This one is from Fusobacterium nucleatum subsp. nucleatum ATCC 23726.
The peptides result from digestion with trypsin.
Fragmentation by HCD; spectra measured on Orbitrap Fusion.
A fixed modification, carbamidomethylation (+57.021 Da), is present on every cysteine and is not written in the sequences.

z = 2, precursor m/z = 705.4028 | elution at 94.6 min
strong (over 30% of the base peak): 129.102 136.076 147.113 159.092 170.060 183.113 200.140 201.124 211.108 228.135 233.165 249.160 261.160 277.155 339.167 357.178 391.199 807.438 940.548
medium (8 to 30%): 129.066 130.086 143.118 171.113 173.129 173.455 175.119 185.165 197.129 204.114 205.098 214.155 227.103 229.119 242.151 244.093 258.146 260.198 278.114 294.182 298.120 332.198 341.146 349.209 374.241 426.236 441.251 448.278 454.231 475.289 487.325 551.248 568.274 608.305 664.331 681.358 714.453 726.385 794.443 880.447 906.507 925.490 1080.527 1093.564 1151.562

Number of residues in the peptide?
It has 12 residues.

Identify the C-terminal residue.
Lysine, symbol K.

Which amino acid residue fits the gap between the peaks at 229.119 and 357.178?
Gap: 128.059 | Match: glutamine (Q) | Residue mass: 128.059

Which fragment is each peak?
y1-H2O = 129.102; y1-NH3 = 130.086; y1 = 147.113; a2 = 201.124; b2-H2O = 211.108; b2 = 229.119; y2 = 260.198; b3-H2O = 339.167; int. PEN = 341.146; b3 = 357.178; int. IPEN = 454.231; y4 = 487.325; int. PENIN = 568.274; int. PENINL = 681.358; y6 = 714.453; y8 = 940.548

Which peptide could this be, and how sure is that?
EVQIPENINLLK (prob. 99%)
Likely interfering peptide: LFAAETAMEVTTK (2+), giving b2 = 261.160; b3 = 332.198; y3 = 349.209; y4 = 448.278; y8 = 880.447; y10 = 1080.527; y11 = 1151.562